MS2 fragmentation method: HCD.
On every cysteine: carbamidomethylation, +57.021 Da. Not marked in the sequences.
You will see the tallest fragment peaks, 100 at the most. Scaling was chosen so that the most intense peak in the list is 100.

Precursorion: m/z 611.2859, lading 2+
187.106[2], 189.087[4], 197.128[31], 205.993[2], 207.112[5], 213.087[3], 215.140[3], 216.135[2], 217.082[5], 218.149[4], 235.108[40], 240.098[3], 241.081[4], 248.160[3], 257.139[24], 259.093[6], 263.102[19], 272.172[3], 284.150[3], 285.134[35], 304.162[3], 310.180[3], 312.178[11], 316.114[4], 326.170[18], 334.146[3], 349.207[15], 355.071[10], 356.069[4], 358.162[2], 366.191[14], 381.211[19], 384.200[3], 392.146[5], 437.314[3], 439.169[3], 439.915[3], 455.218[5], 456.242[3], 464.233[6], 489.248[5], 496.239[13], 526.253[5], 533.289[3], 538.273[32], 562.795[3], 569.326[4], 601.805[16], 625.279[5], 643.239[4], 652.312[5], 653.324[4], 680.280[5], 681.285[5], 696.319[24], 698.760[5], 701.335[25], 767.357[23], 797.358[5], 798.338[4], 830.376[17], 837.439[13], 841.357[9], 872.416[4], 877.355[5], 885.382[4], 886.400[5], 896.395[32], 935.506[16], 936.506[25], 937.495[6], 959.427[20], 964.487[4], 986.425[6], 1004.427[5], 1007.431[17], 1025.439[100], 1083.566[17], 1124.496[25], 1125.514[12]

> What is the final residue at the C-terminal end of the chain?
K (lysine).

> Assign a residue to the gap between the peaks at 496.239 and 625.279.
Gap of 129.040 observed, consistent with residue mass 129.043 for glutamate (E).

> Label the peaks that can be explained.
218.149 = y2+, 381.211 = y3+, 496.239 = y4+, 625.279 = y5+, 696.319 = y6+, 767.357 = y7+, 896.395 = y8+, 1025.439 = y9+, 1124.496 = y10+, 197.128 = b2+, 326.170 = b3+, 455.218 = b4+, 526.253 = b5+, 841.357 = b8+, 1004.427 = b9+, 1007.431 = y9-H2O+, 986.425 = b9-H2O+, 316.114 = int(AED), 358.162 = int(VEE)

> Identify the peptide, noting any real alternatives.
{"PVEEAAEDYAK": 0.99}

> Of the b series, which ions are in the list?
b2, b3, b4, b5, b8 and b9.